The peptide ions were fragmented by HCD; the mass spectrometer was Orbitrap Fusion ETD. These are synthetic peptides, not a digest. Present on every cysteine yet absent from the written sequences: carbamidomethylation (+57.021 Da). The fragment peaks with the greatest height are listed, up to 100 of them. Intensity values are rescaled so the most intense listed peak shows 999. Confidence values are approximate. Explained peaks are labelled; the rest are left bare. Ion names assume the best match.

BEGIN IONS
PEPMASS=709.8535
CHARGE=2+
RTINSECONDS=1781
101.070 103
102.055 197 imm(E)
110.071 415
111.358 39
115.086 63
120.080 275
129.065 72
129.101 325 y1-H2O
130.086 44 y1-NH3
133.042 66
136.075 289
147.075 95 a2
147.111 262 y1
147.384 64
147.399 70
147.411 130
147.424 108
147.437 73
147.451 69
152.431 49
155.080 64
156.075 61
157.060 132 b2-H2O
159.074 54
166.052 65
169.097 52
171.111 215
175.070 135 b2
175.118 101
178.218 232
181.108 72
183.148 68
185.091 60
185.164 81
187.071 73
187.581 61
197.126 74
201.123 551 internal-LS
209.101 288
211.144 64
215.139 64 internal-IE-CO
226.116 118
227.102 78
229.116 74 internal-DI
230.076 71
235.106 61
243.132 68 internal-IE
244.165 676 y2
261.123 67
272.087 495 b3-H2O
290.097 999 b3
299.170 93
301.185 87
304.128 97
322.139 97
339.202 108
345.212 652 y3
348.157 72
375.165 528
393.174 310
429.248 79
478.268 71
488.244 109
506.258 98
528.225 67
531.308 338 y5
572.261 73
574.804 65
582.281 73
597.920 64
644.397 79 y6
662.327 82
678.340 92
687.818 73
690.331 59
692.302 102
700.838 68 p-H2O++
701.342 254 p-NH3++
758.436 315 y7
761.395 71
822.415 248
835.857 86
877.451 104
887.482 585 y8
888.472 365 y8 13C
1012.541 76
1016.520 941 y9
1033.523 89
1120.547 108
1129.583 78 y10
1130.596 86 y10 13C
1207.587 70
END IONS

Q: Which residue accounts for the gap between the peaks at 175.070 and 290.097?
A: The step is 115.027; aspartate (D) has residue mass 115.027 and matches it.

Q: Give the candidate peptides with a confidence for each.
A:
  SSDIEENLSVTPK - 99%